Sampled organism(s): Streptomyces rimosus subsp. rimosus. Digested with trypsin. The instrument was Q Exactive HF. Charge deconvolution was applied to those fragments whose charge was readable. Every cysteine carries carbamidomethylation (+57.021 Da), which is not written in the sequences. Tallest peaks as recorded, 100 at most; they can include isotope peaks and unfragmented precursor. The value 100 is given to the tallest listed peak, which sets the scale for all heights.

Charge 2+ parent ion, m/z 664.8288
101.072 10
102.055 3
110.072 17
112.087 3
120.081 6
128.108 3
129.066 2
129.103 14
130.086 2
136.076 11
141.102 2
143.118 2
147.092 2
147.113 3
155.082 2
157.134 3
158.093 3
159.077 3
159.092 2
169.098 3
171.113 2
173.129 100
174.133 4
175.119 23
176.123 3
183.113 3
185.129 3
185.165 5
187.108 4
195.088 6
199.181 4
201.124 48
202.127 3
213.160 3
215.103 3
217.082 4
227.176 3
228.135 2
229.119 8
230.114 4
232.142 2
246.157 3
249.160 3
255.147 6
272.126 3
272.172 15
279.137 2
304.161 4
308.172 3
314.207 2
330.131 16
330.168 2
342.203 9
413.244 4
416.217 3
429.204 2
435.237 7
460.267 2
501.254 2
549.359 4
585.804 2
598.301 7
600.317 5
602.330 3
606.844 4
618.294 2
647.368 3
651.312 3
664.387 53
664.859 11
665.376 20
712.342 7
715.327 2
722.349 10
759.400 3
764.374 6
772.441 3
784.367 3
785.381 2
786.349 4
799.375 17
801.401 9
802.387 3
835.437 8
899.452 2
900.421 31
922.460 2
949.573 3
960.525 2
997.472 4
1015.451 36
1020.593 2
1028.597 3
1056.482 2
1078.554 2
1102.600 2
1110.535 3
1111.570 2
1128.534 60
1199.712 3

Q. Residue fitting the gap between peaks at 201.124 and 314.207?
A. With a residue mass of 113.084, leucine or isoleucine (L/I) matches the gap of 113.083.

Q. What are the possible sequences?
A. TVLDTSNYYPR
Match confidence: secure, 99%

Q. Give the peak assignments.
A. 175.119 y1, 272.172 y2, 435.237 y3, 598.301 y4, 712.342 y5, 799.375 y6, 900.421 y7, 1015.451 y8, 1128.534 y9, 201.124 b2, 314.207 b3, 158.093 y1-NH3, 255.147 y2-NH3, 183.113 b2-H2O, 173.129 a2, 185.165 VL-CO internal, 213.160 VL internal, 217.082 DT internal, 229.119 LD internal, 330.168 LDT internal, 112.087 Imm-R-NH3, 136.076 Imm-Y, 174.133 a2 M+1, 176.123 y1 M+1, 202.127 b2 M+1

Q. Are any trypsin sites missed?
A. There are none.